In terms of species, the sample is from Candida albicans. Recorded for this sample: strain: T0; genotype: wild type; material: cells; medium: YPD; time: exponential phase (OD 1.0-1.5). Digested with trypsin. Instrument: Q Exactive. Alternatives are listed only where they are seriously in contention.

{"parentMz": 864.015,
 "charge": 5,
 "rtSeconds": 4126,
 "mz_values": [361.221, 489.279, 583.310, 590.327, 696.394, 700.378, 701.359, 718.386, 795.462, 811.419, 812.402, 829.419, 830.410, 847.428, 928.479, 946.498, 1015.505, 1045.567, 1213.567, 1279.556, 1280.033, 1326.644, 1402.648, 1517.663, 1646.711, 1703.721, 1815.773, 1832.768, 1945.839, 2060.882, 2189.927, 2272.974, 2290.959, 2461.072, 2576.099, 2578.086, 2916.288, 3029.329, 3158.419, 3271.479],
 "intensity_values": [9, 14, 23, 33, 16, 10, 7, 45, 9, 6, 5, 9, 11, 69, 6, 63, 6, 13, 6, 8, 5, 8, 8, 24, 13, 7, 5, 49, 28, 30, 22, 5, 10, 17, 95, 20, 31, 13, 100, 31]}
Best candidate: ASLGDKKAEDEEEDEGEIDETGLDPKDIEIVVEQTQVSR
Match confidence: 99%
Close rivals: none close
Molecular formula: C179H291N47O76
Calculated mass: 4315.0351 Da
Matched intensity: 93%
Bonds covered: 22 of 38
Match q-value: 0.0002
Source protein: Nascent polypeptide-associated complex subunit alpha (EGD2, Q5ANP2)
Protein's organism: Candida albicans
Measured neutral mass: 4315.039 Da
Annotated peaks: 361.221: y3, 489.279: y4, 583.310: internal PKDIE, 590.327: y5, 696.394: internal PKDIEI, 700.378: y6-H2O, 701.359: y6-NH3, 718.386: y6, 829.419: y7-H2O, 830.410: y7-NH3, 847.428: y7, 928.479: y16++, 946.498: y8, 1015.505: b10, 1045.567: y9, 1279.556: b24-H2O++, 1280.033: b24-NH3++, 1402.648: b13, 1517.663: b14, 1646.711: b15, 1703.721: b16, 1832.768: b17, 1945.839: b18, 2060.882: b19, 2189.927: b20, 2272.974: b21-H2O, 2290.959: b21, 2461.072: b23, 2576.099: b24, 2916.288: b27, 3029.329: b28, 3158.419: b29, 3271.479: b30